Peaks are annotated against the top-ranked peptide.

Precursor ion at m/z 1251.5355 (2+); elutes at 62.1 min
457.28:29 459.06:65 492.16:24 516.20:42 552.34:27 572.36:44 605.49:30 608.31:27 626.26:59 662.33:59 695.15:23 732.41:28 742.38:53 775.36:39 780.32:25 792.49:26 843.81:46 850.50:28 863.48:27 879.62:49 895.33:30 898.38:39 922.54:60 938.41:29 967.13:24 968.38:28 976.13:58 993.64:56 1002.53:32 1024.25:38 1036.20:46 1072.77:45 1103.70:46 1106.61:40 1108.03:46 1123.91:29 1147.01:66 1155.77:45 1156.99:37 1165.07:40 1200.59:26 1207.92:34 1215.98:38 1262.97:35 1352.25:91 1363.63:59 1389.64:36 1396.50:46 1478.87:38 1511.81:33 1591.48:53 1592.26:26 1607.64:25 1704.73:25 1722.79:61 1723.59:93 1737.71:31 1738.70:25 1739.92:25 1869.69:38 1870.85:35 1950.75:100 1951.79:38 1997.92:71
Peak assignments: {"552.34": "b5", "780.32": "y6", "895.33": "y7", "967.13": "y16-H2O++", "976.13": "y16++", "1024.25": "y8", "1106.61": "b10", "1363.63": "b12", "1396.50": "y11", "1511.81": "y12", "1607.64": "b14", "1704.73": "b15-H2O", "1722.79": "b15", "1869.69": "b16", "1870.85": "b16 isotope", "1950.75": "y16", "1951.79": "y16 isotope", "1997.92": "b17"}
Sequences that fit: {"MFTTAPDQVDKEDEDFQES[+27.9949]NK": "favoured"}
Precursor neutral mass: 2501.056 Da

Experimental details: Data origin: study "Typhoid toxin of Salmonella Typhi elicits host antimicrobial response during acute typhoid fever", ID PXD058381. In terms of species, the sample is from Homo sapiens. Recorded for this sample: material: blood plasma, immunodepleted of 14 abundant proteins. The digestion used trypsin. Instrument and fragmentation method: LTQ Orbitrap Elite, CID. The fragment scans are low resolution (about ±0.5 m/z).